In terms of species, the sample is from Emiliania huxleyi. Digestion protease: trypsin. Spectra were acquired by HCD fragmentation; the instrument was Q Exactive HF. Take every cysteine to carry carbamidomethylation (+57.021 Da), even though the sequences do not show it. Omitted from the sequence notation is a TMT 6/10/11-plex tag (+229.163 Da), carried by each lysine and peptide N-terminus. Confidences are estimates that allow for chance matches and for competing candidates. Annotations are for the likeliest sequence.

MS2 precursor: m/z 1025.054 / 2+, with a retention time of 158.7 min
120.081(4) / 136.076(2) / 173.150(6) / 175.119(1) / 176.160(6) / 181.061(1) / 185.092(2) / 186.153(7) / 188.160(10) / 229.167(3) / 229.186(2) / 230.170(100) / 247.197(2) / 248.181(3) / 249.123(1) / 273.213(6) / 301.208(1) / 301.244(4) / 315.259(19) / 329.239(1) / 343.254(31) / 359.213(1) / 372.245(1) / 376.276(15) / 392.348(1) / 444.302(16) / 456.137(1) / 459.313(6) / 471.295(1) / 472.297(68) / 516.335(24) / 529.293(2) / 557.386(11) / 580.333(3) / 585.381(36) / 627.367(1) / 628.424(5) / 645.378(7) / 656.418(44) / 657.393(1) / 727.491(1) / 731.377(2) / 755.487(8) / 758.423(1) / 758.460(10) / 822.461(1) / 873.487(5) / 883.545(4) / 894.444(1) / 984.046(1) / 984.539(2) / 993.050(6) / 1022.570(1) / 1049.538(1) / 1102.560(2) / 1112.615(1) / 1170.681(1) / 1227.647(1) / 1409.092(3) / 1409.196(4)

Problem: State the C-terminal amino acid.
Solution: Lysine (K).

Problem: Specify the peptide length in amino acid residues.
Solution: It contains 14 residues.

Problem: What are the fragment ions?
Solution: whole tag = 230.170, b2 = 472.297, b4 = 656.418, b3 = 585.381, b1 = 343.254, y3-64 = 516.335, a1 = 315.259, a2 = 444.302, y1 = 376.276, a3 = 557.386, y5-64 = 758.460, b5 = 755.487, y4-64 = 645.378, y2-64 = 459.313, parent-64^2 = 993.050, y6-64 = 873.487, a4 = 628.424, b6 = 883.545, y3 = 580.333, y8-64 = 1102.560, a5 = 727.491, b9 = 1227.647, b8 = 1112.615, y5 = 822.461

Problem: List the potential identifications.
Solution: LELAVQNDDLEGM(+15.99)K
Confidence: 0.99

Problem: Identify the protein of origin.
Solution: Chaperone protein dnaK (dnaK, Q4G366), residues 566 to 579.

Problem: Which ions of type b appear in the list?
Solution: b1, b2, b3, b4, b5, b6, b8 and b9.